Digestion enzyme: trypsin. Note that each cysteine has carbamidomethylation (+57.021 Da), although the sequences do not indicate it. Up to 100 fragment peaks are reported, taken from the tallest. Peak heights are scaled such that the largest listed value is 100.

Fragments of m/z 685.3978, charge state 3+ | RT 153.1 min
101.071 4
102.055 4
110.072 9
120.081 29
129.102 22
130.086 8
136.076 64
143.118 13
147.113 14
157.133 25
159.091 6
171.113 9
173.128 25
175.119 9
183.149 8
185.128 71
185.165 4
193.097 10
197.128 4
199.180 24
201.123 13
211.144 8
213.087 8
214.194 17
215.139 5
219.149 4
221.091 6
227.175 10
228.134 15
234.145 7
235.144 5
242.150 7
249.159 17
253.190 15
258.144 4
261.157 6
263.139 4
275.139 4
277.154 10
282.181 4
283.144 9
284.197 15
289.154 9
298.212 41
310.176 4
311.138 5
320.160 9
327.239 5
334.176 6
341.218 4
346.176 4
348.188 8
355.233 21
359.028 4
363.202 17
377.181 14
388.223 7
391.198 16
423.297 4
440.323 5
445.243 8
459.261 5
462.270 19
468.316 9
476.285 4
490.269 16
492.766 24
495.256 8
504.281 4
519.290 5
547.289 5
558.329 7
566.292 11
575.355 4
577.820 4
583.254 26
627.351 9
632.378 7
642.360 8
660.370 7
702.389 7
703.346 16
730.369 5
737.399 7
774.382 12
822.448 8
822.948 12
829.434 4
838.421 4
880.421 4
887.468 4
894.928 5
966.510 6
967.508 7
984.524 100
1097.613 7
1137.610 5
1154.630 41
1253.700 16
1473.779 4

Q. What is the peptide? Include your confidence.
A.
1. IAIIGLGYVGLPLAHAFSNK [high, 99%]

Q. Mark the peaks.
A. 147.11 is y1, 261.16 is y2, 348.19 is y3, 495.26 is y4, 566.29 is y5, 703.35 is y6, 774.38 is y7, 887.47 is y8, 984.52 is y9, 492.77 is y9^2, 1097.61 is y10, 1154.63 is y11, 577.82 is y11^2, 1253.70 is y12, 627.35 is y12^2, 1473.78 is y14, 737.40 is y14^2, 822.45 is y16^2, 185.13 is b2, 298.21 is b3, 468.32 is b5, 129.10 is y1-H2O, 130.09 is y1-NH3, 275.14 is y5-NH3^2, 966.51 is y9-H2O, 967.51 is y9-NH3, 1137.61 is y11-NH3, 157.13 is a2, 440.32 is a5, 143.12 is internal IG-CO, 171.11 is internal IG, 183.15 is internal LP-CO, 193.10 is internal GY-CO, 199.18 is internal II-CO, 211.14 is internal LP, 221.09 is internal GY, 227.18 is internal II, 228.13 is internal GLG, 235.14 is internal YV-CO, 263.14 is internal YV, 282.18 is internal PLA, 284.20 is internal IIG, 320.16 is internal GYV, 334.18 is internal LGY, 341.22 is internal IGLG, 355.23 is internal AIIG, 377.18 is internal GYVG, 391.20 is internal GLGY, 110.07 is imm. H, 120.08 is imm. F, 136.08 is imm. Y, 822.95 is y16^2 M+1

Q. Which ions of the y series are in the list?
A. y1, y2, y3, y4, y5, y6, y7, y8, y9, y10, y11, y12, y14 and y16.

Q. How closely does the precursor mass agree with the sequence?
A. The error is -0.4 ppm relative to the theoretical m/z of 685.3981.

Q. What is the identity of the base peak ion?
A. m/z 984.524 is y9: the last 9 residues (PLAHAFSNK), charge 1+.

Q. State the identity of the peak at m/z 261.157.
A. What appears at m/z 261.157 is y2, namely the last 2 residues (NK), charge 1+.